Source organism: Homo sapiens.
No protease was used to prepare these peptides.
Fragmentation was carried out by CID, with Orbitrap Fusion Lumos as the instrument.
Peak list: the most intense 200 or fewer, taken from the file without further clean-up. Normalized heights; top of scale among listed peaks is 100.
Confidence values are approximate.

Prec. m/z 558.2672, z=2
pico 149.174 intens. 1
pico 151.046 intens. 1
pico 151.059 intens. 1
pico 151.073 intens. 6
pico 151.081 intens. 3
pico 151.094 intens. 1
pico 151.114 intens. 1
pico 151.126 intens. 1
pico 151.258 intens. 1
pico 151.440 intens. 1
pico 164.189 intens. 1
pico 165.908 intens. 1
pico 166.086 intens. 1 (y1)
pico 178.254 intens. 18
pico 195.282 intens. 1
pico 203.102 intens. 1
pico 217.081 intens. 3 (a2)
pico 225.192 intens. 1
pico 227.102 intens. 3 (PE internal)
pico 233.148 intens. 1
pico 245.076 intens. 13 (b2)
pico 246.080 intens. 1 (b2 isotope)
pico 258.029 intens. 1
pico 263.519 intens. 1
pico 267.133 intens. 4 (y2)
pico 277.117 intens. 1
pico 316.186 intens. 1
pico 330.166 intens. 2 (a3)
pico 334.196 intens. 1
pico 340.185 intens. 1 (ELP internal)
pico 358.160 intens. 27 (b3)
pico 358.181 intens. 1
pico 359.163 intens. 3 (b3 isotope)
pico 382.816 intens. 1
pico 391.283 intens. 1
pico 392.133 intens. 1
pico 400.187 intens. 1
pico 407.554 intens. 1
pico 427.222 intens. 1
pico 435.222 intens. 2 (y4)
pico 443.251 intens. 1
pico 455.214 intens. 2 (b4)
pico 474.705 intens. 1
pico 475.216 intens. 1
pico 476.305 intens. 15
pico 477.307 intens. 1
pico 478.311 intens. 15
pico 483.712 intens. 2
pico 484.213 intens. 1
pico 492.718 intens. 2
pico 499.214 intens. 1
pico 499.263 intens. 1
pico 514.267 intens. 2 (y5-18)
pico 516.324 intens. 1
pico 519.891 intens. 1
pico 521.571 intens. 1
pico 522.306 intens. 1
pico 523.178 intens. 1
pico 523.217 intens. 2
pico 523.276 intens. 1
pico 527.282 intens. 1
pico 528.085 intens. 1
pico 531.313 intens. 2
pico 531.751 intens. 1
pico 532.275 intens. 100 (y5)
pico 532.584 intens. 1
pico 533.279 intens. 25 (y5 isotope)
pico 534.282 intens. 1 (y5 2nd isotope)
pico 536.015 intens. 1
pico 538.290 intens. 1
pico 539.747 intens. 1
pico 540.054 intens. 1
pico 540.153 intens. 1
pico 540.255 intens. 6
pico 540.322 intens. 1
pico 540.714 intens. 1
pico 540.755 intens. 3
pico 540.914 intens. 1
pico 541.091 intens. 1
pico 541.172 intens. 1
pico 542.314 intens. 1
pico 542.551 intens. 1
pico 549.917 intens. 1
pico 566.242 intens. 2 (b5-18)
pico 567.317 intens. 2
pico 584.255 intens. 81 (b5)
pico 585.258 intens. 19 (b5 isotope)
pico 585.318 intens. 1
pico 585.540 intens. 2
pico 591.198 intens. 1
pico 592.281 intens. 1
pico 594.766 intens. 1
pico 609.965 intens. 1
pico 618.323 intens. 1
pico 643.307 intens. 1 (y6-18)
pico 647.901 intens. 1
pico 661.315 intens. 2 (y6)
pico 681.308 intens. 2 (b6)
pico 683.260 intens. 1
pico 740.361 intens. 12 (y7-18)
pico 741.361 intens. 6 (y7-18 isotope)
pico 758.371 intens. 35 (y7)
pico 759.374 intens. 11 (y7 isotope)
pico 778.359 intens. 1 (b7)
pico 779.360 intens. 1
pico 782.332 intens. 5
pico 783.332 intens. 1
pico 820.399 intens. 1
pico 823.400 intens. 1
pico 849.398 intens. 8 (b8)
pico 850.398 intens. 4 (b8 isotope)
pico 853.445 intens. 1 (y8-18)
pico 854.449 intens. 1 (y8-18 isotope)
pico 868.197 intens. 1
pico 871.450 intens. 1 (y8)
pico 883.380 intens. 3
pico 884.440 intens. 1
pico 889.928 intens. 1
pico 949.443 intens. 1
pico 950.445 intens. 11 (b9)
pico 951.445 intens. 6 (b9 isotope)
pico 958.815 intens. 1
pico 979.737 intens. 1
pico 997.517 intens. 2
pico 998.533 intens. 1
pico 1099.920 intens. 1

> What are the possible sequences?
DELPEPPATF
ID confidence: 99%

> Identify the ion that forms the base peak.
For m/z 532.275, the assignment is y5: the last 5 residues (PPATF), charge 1+.

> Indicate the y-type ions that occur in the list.
y1, y2, y4, y5, y6, y7 and y8.